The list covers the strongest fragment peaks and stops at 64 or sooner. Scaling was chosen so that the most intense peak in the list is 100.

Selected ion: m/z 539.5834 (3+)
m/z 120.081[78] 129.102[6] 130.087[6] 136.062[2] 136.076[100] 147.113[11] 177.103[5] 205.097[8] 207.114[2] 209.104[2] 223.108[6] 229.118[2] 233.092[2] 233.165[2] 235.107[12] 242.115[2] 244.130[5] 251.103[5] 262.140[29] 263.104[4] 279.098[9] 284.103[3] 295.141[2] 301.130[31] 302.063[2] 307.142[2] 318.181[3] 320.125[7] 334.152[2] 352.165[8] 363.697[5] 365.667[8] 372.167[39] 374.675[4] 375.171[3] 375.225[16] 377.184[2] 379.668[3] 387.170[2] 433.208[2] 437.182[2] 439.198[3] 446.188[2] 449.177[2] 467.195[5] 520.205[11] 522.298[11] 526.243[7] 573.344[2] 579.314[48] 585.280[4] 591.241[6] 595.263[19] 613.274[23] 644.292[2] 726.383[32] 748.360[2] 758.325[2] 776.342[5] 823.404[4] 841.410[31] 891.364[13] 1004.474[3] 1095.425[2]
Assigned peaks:
120.081  Imm-F
129.102  y1-H2O
130.087  y1-NH3
136.076  Imm-Y
147.113  y1
177.103  int. FG-CO
205.097  int. FG
209.104  int. HA
223.108  int. SY-CO
229.118  int. ID
233.092  int. SY-H2O
235.107  int. DF-CO
242.115  int. PGS
244.130  y2-H2O
251.103  int. SY
262.140  y2
263.104  int. DF
279.098  int. YD
301.130  b2
307.142  b6²⁺
318.181  int. GFI
320.125  int. DFG
352.165  int. FGF
363.697  y6²⁺
372.167  b3
375.225  y3
379.668  b7-H2O²⁺
433.208  int. GFID
437.182  b8-H2O²⁺
446.188  b8²⁺
467.195  int. DFGF
520.205  int. PGSYD
522.298  y4
526.243  b5
579.314  y5
585.280  a6
595.263  b6-H2O
613.274  b6
726.383  y6
758.325  b7-H2O
776.342  b7
823.404  y7-H2O
841.410  y7
891.364  b8
1004.474  y8
Match: YHAPGSYDFGFIDK [firm]
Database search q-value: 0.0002; Source protein: Aspergillopepsin-1 (pepA, Q06902); Location: 237-250; Measured neutral mass: 1615.728 Da

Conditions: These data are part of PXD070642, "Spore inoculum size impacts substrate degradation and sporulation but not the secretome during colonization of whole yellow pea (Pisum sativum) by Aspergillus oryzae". Organisms in this study: Lathyrus oleraceus and Aspergillus oryzae RIB40. Aqueous extracts of colonized peas; SDC lysis, TCEP/CAA reduction-alkylation, Lys-C/trypsin digestion, C18 cleanup; nanoLC C18 85 min gradient, Orbitrap Exploris 480 DDA HCD, technical triplicates. Conditions of this sample: material: aqueous extract of colonized pea; time: 7 days; medium: whole yellow pea (solid-state fermentation). Protease: trypsin. The experiment used Orbitrap Exploris 480 as its mass spectrometer.